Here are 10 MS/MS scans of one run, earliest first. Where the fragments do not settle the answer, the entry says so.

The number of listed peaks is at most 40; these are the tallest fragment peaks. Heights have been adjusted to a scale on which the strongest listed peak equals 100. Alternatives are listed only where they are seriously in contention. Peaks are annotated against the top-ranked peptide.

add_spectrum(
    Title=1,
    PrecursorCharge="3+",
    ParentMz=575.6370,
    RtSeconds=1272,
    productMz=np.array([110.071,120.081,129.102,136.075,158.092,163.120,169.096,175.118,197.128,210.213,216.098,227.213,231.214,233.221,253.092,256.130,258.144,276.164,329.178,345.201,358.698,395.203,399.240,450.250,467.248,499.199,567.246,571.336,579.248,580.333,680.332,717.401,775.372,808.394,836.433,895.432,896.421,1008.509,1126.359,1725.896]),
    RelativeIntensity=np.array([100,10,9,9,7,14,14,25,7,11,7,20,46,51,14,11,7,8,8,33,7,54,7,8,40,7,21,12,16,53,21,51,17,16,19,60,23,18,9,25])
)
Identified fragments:
175.12: y1 +R
395.20: y3 +GY
567.25: y5 +GD
680.33: y6 +I
808.39: y7 +Q
895.43: y8 +S
1008.51: y9 +I
467.25: b3 +(itraq4)-NHA
580.33: b4 +I
717.40: b5 +H
158.09: y1-NH3
450.25: b7-H2O++
216.10: int(SQ)
110.07: imm(H)
136.08: imm(Y)
Best hit: (itraq4)-NHAIHISQIGDGYR (99%)

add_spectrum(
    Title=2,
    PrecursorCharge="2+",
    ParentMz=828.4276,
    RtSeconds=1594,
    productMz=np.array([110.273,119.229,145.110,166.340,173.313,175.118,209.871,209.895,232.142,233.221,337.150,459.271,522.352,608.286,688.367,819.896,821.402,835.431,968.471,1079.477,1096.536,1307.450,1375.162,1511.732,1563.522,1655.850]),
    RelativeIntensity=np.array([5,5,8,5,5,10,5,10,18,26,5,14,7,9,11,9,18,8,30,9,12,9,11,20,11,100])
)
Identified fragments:
175.12: y1 +R
608.29: y6
821.40: y9 +AAA
968.47: y10 +F
1096.54: y11 +Q
232.14: b1 +(itraq4)-S
459.27: b3 +LN
688.37: b5 +TQ
835.43: b6 +F
819.90: precursor-NH3++
145.11: tag ion
Best hit: (itraq4)-SLNTQFAAASSTASR (90%)

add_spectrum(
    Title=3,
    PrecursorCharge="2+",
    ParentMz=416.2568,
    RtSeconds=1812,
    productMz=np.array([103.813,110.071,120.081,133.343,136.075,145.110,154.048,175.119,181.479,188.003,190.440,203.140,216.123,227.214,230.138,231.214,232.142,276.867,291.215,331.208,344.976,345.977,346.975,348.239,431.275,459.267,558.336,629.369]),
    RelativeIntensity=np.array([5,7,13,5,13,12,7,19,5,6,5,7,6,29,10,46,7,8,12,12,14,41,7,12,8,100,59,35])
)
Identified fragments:
203.14: y2 +IA
232.14: b1 +(itraq4)-S
331.21: b2 +V
459.27: b3 +Q
558.34: b4 +V
629.37: b5 +A
431.28: a3
145.11: tag ion
Best hit: (itraq4)-SVQVAIA (45%); (itraq4)-SVQVALA (45%)
Mass alone cannot separate the I and L versions.

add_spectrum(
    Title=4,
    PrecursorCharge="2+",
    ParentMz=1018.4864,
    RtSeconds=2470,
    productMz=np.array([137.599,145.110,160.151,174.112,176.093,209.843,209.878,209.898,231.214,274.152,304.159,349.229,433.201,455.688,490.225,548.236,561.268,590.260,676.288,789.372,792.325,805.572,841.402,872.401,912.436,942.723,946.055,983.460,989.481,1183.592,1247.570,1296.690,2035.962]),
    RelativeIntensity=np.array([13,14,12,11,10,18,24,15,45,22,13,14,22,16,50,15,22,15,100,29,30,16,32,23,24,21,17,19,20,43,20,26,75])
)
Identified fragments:
304.16: y2 +ER
433.20: y3 +E
548.24: y4 +D
792.33: y6 +PM(ox)
1247.57: y11
274.15: b1 +(itraq4)-E
490.23: b3 +TD
561.27: b4 +A
676.29: b5 +D
789.37: b6 +I
989.48: b8 +TV
841.40: y7-CH4SO
912.44: y8-CH4SO
1183.59: y11-CH4SO
872.40: b7-H2O
2035.96: precursor
145.11: tag ion
Best hit: (itraq4)-ETDADITVAALPM(ox)DEER (99%)

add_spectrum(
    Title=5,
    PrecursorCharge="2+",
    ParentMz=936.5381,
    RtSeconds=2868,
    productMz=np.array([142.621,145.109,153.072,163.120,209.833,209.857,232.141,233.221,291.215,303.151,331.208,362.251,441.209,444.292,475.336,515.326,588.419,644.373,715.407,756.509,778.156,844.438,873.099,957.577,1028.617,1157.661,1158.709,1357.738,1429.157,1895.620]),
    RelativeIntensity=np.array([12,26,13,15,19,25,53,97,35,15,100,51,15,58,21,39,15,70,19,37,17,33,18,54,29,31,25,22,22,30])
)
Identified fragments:
291.22: y1 +K(itraq4)
362.25: y2 +A
475.34: y3 +I
588.42: y4 +L
756.51: y6 +PA
957.58: y9 +GGS
1028.62: y10 +A
1157.66: y11 +E
1357.74: y13 +EA
232.14: b1 +(itraq4)-S
331.21: b2 +V
444.29: b3 +I
515.33: b4 +A
644.37: b5 +E
715.41: b6 +A
844.44: b7 +E
145.11: tag ion
Best hit: (itraq4)-SVIAEAEAGGSPALIAK(itraq4) (99%)

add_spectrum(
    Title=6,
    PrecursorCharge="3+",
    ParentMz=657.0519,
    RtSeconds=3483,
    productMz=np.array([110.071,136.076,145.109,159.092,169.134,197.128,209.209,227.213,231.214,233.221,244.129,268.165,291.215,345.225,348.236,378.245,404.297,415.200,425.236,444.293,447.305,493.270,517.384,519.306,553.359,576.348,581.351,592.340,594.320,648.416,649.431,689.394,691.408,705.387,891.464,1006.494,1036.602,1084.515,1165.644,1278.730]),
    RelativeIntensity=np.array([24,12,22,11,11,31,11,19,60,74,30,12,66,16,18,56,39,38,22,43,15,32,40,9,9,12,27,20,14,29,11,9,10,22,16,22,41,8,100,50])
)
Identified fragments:
291.22: y1 +K(itraq4)
378.25: y2 +S
493.27: y3 +D
592.34: y4 +V
691.41: y5 +V
1036.60: b6
1165.64: b7 +E
1278.73: b8 +L
145.11: tag ion
Best hit: (itraq4)-LFK(itraq4)PFDELVVDSK(itraq4) (99%)

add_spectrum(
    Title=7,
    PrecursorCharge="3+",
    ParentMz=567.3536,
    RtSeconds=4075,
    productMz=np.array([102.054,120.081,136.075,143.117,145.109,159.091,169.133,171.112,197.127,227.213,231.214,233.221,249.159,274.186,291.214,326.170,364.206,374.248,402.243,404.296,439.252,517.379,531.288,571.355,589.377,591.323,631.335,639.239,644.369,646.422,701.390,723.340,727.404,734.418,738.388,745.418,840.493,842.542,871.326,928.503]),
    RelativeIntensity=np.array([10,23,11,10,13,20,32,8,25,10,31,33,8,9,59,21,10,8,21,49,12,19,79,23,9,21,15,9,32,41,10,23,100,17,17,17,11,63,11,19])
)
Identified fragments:
291.21: y1 +K(itraq4)
404.30: y2 +I
517.38: y3 +L
646.42: y4 +E
842.54: y6 +PV
402.24: b3 +(itraq4)-GTV
531.29: b4 +E
644.37: b5 +I
745.42: b6 +T
274.19: y1-NH3
727.40: b6-H2O
840.49: b7-H2O
374.25: a3
169.13: int(PV-CO)
197.13: int(PV)
326.17: int(PVE)
439.25: int(IPVE)
102.05: imm(E)
145.11: tag ion
Best hit: (itraq4)-GTVEITIPVELIK(itraq4) (99%)

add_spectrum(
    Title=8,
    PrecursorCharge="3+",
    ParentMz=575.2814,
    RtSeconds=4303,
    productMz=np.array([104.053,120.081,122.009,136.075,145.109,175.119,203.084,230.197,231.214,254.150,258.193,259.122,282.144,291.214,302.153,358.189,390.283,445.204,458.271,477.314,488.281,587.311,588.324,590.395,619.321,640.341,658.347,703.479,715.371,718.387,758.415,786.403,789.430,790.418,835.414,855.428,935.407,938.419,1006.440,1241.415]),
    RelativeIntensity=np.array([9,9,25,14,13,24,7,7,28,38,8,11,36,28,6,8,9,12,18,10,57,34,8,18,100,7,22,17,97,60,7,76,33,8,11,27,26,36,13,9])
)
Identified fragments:
175.12: y1 +R
488.28: y4 +ALE
619.32: y5 +M
718.39: y6 +V
789.43: y7 +A
938.42: y8 +C(mmts)
258.19: b1 +(itraq4)-I
458.27: b3 +AE
587.31: b4 +E
658.35: b5 +A
715.37: b6 +G
786.40: b7 +A
935.41: b8 +C(mmts)
1006.44: b9 +A
640.34: b5-H2O
230.20: a1
758.42: a7
203.08: int(MA)
302.15: int(AVM)
104.05: imm(M)
145.11: tag ion
Best hit: (itraq4)-IAEEAGAC(mmts)AVMALER (50%); (itraq4)-LAEEAGAC(mmts)AVMALER (50%)
Mass alone cannot separate the I and L versions.

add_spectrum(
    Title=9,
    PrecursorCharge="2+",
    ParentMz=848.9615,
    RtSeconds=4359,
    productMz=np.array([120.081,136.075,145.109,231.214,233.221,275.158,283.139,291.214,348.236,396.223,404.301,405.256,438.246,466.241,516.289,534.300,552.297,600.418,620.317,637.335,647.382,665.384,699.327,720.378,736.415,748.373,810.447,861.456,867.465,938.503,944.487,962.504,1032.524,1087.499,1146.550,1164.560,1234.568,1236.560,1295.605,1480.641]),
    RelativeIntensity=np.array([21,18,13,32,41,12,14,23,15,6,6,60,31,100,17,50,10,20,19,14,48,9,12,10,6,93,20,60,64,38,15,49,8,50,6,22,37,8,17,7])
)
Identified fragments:
291.21: y1 +K(itraq4)
404.30: y2 +I
600.42: y4 +PV
1032.52: y8
720.38: y11++ +YML
552.30: b3 +(itraq4)-LYM
665.38: b4 +L
736.42: b5 +A
944.49: y7-NH3
647.38: b4-H2O
136.08: imm(Y)
145.11: tag ion
Best hit: (itraq4)-LYMLAPC(mmts)DPVIK(itraq4) (75%); (itraq4)-SRRSAMGAANM(ox)LK(itraq4) (10%); other (15%)
More than one peptide fits the precursor and some of the fragments.

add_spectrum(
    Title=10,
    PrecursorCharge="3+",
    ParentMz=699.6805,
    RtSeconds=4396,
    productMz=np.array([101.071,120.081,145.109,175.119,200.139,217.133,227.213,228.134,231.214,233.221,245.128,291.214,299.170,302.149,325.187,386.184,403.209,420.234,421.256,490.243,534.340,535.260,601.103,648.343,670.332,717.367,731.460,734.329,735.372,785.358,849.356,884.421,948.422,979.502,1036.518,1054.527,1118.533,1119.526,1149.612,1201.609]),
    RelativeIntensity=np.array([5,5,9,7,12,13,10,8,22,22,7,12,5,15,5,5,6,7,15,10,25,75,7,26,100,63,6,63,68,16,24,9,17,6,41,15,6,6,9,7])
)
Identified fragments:
175.12: y1 +R
403.21: y3 +PM
490.24: y4 +S
734.33: y6 +PM(ox)
849.36: y7 +D
948.42: y8 +V
1118.53: y10 +GL
420.23: b3 +(itraq4)-AGF
535.26: b4 +D
648.34: b5 +I
735.37: b6 +S
979.50: b8 +PF
1036.52: b9 +G
1149.61: b10 +L
386.18: y3-NH3
670.33: y6-CH4SO
785.36: y7-CH4SO
884.42: y8-CH4SO
1054.53: y10-CH4SO
717.37: b6-H2O
217.13: int(PF-CO)
245.13: int(PF)
302.15: int(PFG)
120.08: imm(F)
145.11: tag ion
Best hit: (itraq4)-AGFDISPFGLVDPM(ox)SPMR (98%)

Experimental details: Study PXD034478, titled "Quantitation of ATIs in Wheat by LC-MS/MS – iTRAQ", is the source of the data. Species listed for the study: Triticum aestivum and Triticum turgidum subsp. durum. Amylase/trypsin inhibitors (ATIs) were silenced in common wheat (Bobwhite, by RNAi) and durum wheat (Svevo, by CRISPR-Cas9 editing), and controls and silenced lines were compared by several LC-MS/MS quantitation approaches. In this iTRAQ dataset each durum or common wheat repetition combined the control cultivar (two channels) and one silenced line (two channels) in a 4-plex, fractionated into 12 high-pH fractions. Sample details: material: wholemeal flour (grain); extract: total extractable protein (50% 1-propanol, Tris-HCl, DTT), tryptic peptides; itraq mix: control cultivar (114, 116) and ATI-silenced line (115, 117). Proteins were proteolysed with trypsin. Tandem mass spectra were obtained on Q Exactive HF.